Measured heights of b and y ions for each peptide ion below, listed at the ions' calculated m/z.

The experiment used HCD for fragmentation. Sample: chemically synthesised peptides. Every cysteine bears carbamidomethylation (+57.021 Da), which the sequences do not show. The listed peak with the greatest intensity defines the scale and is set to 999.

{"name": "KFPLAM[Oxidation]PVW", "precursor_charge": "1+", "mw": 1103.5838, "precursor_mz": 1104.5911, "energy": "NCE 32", "Mz": [829.428, 401.218, 704.380, 557.345, 900.501, 548.254, 486.307], "relInt": [999, 931, 728, 709, 382, 333, 274], "label": ["y7", "y3", "b6", "b5", "b8", "y4", "b4"]}

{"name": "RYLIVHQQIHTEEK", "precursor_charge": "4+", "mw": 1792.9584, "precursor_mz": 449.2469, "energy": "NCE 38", "Mz": [433.256, 546.340, 645.408, 147.113, 519.796, 455.767, 320.172, 506.246, 782.467, 276.155, 391.737, 576.338, 643.305, 575.286, 203.103, 405.198, 322.156, 624.820, 910.526, 756.389, 430.247, 217.132, 1012.506, 383.860], "relInt": [999, 891, 778, 728, 651, 488, 382, 289, 267, 265, 255, 161, 155, 144, 106, 70, 63, 60, 58, 53, 48, 46, 44, 38], "label": ["b3", "b4", "b5", "y1", "b8++", "b7++", "b2", "y4", "b6", "y2", "b6++", "b9++", "y5", "y9++", "y3++", "y3", "y5++", "y10++", "b7", "y6", "b10+++", "b3++", "y8", "y9+++"]}

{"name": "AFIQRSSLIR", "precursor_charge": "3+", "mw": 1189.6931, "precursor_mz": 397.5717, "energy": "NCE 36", "Mz": [486.801, 175.119, 430.259, 575.351, 560.335, 488.319, 219.113, 288.203, 366.230, 401.287], "relInt": [999, 560, 421, 299, 235, 115, 100, 82, 81, 63], "label": ["y8++", "y1", "y7++", "y5", "y9++", "y4", "b2", "y2", "y6++", "y3"]}

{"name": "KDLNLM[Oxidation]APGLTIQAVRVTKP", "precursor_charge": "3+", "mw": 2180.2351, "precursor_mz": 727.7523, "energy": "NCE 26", "Mz": [1033.593, 116.071, 969.546, 969.564, 898.547, 585.813, 770.488, 802.413, 919.022, 690.422, 1170.619, 1069.571, 244.166, 869.488, 725.941, 799.458, 956.487, 741.903, 699.451, 1027.077, 731.376, 556.843, 449.777, 1011.631, 913.022, 856.000, 357.213, 535.289, 600.383, 1283.703, 642.355, 244.129, 1112.679, 506.319, 478.747, 366.191, 345.213, 471.256], "relInt": [999, 911, 621, 621, 341, 332, 240, 234, 203, 164, 157, 157, 150, 143, 141, 130, 122, 122, 122, 121, 109, 93, 89, 87, 79, 74, 70, 66, 54, 53, 51, 47, 45, 41, 31, 27, 24, 23], "label": ["b19++", "y1", "b18++", "y18++", "y8", "b11++", "y7", "b7", "b17++", "y13++", "b11", "b10", "y2", "b16++", "y14++", "y15++", "b9", "b14++", "y6", "y19++", "b6", "y10++", "y8++", "y9", "y17++", "y16++", "b3", "b10++", "y5", "b12", "b12++", "b2", "y10", "y9++", "b9++", "b6++", "y3", "b4"]}

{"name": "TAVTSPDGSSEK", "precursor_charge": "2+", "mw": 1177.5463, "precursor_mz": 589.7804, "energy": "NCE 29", "Mz": [907.400, 173.092, 719.321, 806.353, 1006.469, 272.160, 507.241, 403.680, 373.208, 360.164, 622.268, 503.738, 363.187, 1077.506, 460.240, 450.219, 147.113, 454.204, 276.155], "relInt": [999, 728, 635, 512, 396, 218, 133, 73, 71, 70, 48, 41, 36, 23, 21, 16, 13, 5, 5], "label": ["y9", "b2", "y7", "y8", "y10", "b3", "y5", "y8++", "b4", "y7++", "y6", "y10++", "y3", "y11", "b5", "y4", "y1", "y9++", "y2"]}

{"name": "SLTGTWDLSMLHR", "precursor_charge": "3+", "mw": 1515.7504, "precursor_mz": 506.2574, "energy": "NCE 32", "Mz": [643.334, 871.445, 201.123, 756.419, 556.302, 175.119, 425.262, 312.178, 1057.525, 658.824, 529.266, 608.301, 579.790, 378.713, 322.171, 278.655, 436.226, 302.171, 1158.572, 1215.594, 213.135, 761.346, 156.593, 646.320], "relInt": [999, 753, 563, 536, 391, 363, 363, 321, 286, 218, 209, 147, 115, 88, 83, 52, 45, 44, 32, 25, 25, 21, 14, 12], "label": ["y5", "y7", "b2", "y6", "y4", "y1", "y3", "y2", "y8", "y11++", "y8++", "y10++", "y9++", "y6++", "y5++", "y4++", "y7++", "b3", "y9", "y10", "y3++", "b7", "y2++", "b6"]}